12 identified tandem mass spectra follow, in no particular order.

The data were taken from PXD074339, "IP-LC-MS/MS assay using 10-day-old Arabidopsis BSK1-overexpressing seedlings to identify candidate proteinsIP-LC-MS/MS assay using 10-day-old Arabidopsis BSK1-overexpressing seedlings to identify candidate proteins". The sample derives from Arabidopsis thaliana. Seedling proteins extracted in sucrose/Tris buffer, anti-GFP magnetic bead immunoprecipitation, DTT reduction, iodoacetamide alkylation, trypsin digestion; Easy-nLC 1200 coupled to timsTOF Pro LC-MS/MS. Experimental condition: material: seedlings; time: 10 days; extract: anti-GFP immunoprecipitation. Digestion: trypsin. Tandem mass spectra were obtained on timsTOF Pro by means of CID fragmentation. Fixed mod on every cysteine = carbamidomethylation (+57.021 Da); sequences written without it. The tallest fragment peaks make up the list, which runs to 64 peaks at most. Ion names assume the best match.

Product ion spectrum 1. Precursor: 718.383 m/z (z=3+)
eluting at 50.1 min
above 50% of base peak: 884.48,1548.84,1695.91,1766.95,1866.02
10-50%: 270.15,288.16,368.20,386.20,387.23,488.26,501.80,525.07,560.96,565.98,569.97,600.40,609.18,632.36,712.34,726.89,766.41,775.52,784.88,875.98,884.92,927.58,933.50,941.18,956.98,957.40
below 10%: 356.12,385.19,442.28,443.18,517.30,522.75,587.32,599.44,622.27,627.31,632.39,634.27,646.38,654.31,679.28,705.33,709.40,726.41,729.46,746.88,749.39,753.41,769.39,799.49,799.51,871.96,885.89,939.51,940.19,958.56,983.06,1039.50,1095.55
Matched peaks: y5 = 600.40, y7 = 799.49, y8 = 927.58, y13 = 1548.84, y14 = 1695.91, y15 = 1766.95, y16 = 1866.02, y16++ = 933.50, b3 = 288.16, b4 = 387.23, y13-NH3++ = 766.41, b3-H2O = 270.15, b6-H2O = 587.32
Match: TSVVAFPFDFDKAQSIRPK, high, 90%

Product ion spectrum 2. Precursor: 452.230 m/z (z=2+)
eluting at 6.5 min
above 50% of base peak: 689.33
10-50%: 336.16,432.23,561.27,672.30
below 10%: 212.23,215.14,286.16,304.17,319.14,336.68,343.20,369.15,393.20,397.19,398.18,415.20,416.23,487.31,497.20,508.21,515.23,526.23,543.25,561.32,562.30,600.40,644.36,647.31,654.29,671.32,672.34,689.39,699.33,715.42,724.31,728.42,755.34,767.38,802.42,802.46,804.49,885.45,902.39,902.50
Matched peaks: y2 = 304.17, y3 = 432.23, y4 = 561.27, y5 = 689.33, y6 = 802.42, b2 = 215.14, b3 = 343.20, y3-NH3 = 415.20, y4-H2O = 543.25, y5-H2O = 671.32, y5-NH3 = 672.30, y5-H2O++ = 336.16, y6-NH3++ = 393.20
Match: TLQEQER, very high, 99%

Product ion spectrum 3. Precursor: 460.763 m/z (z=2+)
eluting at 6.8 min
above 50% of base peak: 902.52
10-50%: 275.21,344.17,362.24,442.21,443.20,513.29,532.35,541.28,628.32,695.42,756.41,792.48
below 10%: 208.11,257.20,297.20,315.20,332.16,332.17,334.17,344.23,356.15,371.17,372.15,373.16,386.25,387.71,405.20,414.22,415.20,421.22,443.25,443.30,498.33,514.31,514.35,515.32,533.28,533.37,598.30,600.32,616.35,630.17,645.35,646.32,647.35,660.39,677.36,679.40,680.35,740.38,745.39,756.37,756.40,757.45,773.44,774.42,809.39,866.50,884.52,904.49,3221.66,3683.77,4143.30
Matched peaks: y2 = 275.21, y3 = 362.24, y5 = 532.35, y6 = 695.42, y7 = 792.48, b6 = 646.32, b7 = 774.42, b7++ = 387.71, y2-H2O = 257.20, y3-H2O = 344.23, y4-H2O = 443.30, y5-H2O = 514.35, y5-NH3 = 515.32, b2-H2O = 208.11, b3-H2O = 371.17, b3-NH3 = 372.15, b4-H2O = 442.21, b4-NH3 = 443.20, b5-H2O = 541.28, b6-H2O = 628.32, b7-H2O = 756.40, AVSK internal = 386.25
Match: QPYAVSKK, very high, 99%

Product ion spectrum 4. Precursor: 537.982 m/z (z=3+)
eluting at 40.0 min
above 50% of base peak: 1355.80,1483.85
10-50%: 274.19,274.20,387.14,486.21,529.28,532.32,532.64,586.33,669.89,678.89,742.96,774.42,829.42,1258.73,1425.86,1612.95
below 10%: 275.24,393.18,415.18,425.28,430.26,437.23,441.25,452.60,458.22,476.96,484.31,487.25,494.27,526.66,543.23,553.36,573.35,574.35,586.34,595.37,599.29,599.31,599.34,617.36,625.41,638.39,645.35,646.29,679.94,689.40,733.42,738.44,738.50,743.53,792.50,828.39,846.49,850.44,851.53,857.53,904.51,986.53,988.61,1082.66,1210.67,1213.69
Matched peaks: y2 = 274.19, y8++ = 484.31, y10++ = 586.34, y11 = 1258.73, y12 = 1355.80, y12+++ = 452.60, y14 = 1483.85, b5 = 441.25, b7 = 645.35, b13++ = 669.89, y6-NH3 = 738.44, y7-NH3 = 851.53, y14-H2O++ = 733.42, precursor-NH3+++ = 532.32
Match: KGAPSGFVLPIRDVR, high, 90%

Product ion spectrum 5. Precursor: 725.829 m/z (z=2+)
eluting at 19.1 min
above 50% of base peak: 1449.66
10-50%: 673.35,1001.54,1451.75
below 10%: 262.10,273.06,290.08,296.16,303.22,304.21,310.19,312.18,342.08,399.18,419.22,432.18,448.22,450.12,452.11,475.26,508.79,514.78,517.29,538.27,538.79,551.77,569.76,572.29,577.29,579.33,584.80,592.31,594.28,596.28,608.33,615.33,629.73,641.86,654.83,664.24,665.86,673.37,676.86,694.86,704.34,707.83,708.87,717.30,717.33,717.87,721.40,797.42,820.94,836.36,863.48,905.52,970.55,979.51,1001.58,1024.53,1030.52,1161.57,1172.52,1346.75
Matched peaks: y5 = 475.26, y10 = 1001.54, y11 = 1161.57, b2 = 290.08, b3 = 450.12, y11-H2O++ = 572.29, precursor-NH3++ = 717.33
Match: CECPPGFKGDGVK, high, 90%

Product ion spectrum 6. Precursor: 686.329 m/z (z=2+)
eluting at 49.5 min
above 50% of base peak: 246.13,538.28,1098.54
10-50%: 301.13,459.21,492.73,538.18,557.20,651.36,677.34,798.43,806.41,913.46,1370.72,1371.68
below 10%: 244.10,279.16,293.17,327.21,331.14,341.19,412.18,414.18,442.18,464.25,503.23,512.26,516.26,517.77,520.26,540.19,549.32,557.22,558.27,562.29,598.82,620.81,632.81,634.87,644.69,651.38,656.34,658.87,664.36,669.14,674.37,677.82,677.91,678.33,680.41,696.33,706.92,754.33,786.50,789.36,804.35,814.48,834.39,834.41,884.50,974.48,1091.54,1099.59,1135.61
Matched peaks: y4 = 538.28, y5 = 651.36, y6 = 798.43, y7 = 913.46, y9 = 1098.54, b3 = 331.14, b4 = 459.21, b7 = 834.39, y4-H2O = 520.26, y8-H2O++ = 512.26, b4-NH3 = 442.18, b5-NH3 = 557.20, a2 = 246.13, precursor-H2O++ = 677.34, precursor-NH3++ = 677.82
Match: CLGQDFLPYMK, very high, 99%

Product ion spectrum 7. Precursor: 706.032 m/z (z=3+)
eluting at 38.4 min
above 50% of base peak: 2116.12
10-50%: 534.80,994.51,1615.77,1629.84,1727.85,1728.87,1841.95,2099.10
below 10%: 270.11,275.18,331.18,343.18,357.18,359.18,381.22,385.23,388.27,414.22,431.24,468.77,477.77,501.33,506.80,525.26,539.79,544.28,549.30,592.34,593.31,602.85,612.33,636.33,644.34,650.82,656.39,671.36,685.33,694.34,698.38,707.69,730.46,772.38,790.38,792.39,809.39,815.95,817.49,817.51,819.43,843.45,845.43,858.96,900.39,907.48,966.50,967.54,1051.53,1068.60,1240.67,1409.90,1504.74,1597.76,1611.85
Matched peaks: y2 = 275.18, y6 = 730.46, y7 = 817.49, y10 = 1068.60, y10++ = 534.80, y15 = 1629.84, y18+++ = 644.34, y19++ = 994.51, b7 = 671.36, b16 = 1615.77, b17 = 1728.87, b18 = 1841.95, y8-H2O++ = 468.77, y15-H2O = 1611.85, b11-H2O++ = 544.28, b14-NH3++ = 685.33, b16-H2O = 1597.76, precursor = 2116.12, GPGF internal = 359.18
Match: KGPGFPSFTEGGHSTQLLQK, high, 90%

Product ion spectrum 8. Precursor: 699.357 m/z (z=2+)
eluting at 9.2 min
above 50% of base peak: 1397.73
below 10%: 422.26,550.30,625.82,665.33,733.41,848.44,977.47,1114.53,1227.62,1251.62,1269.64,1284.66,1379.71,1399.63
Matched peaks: y6 = 733.41, y7 = 848.44, y8 = 977.47, y9 = 1114.53, y10 = 1227.62, y11 = 1284.66, b5 = 550.30, b6 = 665.33, b11 = 1251.62, precursor = 1397.73
Match: LGIHEDSQNRTK, very high, 99%

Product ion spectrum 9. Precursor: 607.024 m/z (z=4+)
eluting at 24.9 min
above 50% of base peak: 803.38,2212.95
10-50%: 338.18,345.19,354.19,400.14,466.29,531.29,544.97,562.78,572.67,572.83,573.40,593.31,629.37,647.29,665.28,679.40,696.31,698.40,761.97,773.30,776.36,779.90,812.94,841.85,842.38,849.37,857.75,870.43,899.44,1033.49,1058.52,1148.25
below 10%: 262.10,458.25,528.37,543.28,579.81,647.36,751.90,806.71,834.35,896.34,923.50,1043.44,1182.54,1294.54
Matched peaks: y5 = 665.28, y7 = 896.34, y13++ = 841.85, y16+++ = 647.29, y19 = 2212.95, b6 = 543.28
Match: VIASDGSIHHDHIFCAECNSR, high, 90%

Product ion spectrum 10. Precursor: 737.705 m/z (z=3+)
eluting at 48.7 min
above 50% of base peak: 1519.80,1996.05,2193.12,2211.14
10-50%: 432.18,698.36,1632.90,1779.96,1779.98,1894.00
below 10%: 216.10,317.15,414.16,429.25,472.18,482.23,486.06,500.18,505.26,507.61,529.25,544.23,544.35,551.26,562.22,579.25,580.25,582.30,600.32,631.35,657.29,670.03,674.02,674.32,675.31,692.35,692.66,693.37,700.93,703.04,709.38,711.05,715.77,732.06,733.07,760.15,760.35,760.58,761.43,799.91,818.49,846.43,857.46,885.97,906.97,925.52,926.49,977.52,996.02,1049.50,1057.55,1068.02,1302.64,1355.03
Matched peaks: y14 = 1519.80, y15 = 1632.90, y16 = 1779.96, y18 = 1996.05, b2 = 216.10, b3 = 317.15, b4 = 432.18, b5 = 579.25, b4-H2O = 414.16, b5-NH3 = 562.22, b6-H2O = 674.32, b6-NH3 = 675.31, precursor = 2211.14
Match: TNTDFLPYNGDGFKVQVPAK, high, 90%

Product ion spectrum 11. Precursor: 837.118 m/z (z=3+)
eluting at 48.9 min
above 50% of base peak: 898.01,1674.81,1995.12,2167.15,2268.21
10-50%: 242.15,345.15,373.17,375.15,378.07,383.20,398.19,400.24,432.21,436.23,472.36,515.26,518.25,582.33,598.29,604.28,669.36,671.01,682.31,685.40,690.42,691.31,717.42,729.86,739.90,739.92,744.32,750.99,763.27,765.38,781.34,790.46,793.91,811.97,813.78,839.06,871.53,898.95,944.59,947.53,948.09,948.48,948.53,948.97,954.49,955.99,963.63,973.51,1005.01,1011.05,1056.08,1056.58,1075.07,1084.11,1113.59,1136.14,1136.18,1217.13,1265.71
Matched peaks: y4 = 472.36, y9 = 963.63, y15++ = 811.97, y17++ = 898.01, y18++ = 947.53, y19 = 1995.12, y21 = 2167.15, y21++ = 1084.11, y22 = 2268.21, b3 = 242.15, b6 = 515.26, y21-H2O++ = 1075.07, b7-H2O = 598.29, b15-NH3++ = 729.86
Match: AAVTGDTVGDPFKDTAGPSIHVLIK, high, 90%

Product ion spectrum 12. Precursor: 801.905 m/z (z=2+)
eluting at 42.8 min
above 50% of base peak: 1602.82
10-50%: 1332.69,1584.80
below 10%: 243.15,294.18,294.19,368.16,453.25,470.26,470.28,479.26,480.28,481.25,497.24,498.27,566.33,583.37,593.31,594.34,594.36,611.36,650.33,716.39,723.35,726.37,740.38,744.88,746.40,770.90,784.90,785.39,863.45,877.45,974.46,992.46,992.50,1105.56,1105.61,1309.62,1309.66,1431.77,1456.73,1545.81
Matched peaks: y2 = 294.18, y4 = 479.26, y5 = 593.31, y6 = 740.38, y7 = 877.45, y8 = 992.46, y9 = 1105.56, y11 = 1332.69, y12 = 1431.77, y12++ = 716.39, y13++ = 744.88, y14 = 1545.81, b6 = 498.27, b7 = 611.36, b8 = 726.37, b9 = 863.45, b13 = 1309.62, b14 = 1456.73, y6-NH3 = 723.35, y8-H2O = 974.46, b5-NH3 = 368.16, b6-NH3 = 481.25, b7-NH3 = 594.34, b10-H2O = 992.50, b10-NH3++ = 497.24, a6 = 470.28, a7 = 583.37, precursor = 1602.82
Match: GGGVNLIDHFNGQFK, very high, 99%